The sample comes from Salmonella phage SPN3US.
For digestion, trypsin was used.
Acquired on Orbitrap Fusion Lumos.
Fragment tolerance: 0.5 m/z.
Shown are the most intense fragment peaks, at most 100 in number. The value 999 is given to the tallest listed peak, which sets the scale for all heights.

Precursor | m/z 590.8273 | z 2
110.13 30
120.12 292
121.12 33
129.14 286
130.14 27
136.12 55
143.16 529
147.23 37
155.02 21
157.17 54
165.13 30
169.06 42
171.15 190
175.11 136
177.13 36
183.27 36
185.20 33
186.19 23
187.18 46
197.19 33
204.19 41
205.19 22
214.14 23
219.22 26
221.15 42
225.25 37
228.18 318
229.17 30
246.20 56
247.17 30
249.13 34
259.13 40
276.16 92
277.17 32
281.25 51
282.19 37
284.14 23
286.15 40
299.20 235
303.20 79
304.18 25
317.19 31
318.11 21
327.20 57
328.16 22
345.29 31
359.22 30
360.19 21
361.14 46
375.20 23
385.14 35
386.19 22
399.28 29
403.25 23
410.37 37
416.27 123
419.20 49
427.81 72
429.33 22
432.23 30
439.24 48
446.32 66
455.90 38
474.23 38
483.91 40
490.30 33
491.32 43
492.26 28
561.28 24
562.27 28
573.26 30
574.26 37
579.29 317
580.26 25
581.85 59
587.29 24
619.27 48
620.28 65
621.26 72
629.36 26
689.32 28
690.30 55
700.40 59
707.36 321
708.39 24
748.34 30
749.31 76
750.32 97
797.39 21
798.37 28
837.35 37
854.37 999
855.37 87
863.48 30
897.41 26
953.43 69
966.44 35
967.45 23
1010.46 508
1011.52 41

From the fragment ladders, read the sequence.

Precursor neutral mass is 1179.640 Da (m/z 590.8273, charge state 2+).

Here is the y series, read from the C-terminus and starting from water plus a proton (19.018):
y1 175.11: +156.09 = R
y2 303.20: +128.09 = K/Q
y3 416.27: +113.07 = L/I
y4 579.29: +163.02 = Y
y5 707.36: +128.07 = K/Q
y6 854.37: +147.01 = F
y7 953.43: +99.06 = V
y8 1010.46: +57.03 = G
From the final y ion to the whole peptide (MH+): 170.19 = a gap consistent with A + V, or G + L/I

b ladder from the N-terminus, baseline proton = 1.007:
b2 171.15: +170.14 = a gap consistent with A + V, or G + L/I
b3 228.18: +57.03 = G
b4 327.20: +99.02 = V
b5 474.23: +147.03 = F

These steps get as far as (170.14 Da)GVF(K/Q)YL(K/Q)R, leaving the gaps open. Read L as L or I.

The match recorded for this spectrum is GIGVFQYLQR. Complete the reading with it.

170.14 = GI (calculated 170.106)
Its calculated mass is 1179.640 Da, and the precursor gives 1179.640.

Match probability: 0.99
Assignments: 854.37: y6, 143.16: a2, 1010.46: y8, 707.36: y5, 228.18: b3, 579.29: y4, 120.12: immonium F, 299.20: a4, 171.15: b2, 175.11: y1, 416.27: y3, 855.37: y6 M+1, 303.20: y2, 953.43: y7, 327.20: b4, 690.30: y5-NH3, 136.12: immonium Y, 1011.52: y8 M+1, 286.15: y2-NH3, 474.23: b5, 748.34: b7-NH3, 580.26: y4 M+1, 561.28: y4-H2O, 708.39: y5 M+1